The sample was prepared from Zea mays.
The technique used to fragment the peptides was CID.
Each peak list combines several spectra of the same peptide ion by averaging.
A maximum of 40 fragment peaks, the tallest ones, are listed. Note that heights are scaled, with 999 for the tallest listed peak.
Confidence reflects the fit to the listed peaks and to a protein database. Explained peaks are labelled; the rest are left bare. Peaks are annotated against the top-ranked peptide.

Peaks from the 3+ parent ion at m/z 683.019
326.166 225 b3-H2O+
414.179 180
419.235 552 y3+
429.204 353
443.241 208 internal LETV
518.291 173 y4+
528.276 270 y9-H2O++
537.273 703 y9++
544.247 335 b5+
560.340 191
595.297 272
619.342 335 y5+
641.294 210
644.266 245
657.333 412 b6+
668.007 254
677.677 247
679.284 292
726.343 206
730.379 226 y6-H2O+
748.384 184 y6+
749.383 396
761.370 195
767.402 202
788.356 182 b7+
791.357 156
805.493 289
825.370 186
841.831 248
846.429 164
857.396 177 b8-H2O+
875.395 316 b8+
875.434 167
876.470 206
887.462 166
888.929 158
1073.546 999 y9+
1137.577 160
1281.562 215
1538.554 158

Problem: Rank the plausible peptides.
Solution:
* TLEEALMSVPDLETVPFR - 0.99

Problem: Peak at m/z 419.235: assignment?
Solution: That peak, m/z 419.235, is y3+: the last 3 residues (PFR), charge 1+.

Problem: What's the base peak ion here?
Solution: That peak, m/z 1073.546, is y9+: the last 9 residues (PDLETVPFR), charge 1+.

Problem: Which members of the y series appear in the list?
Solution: y3, y4, y5, y6 and y9.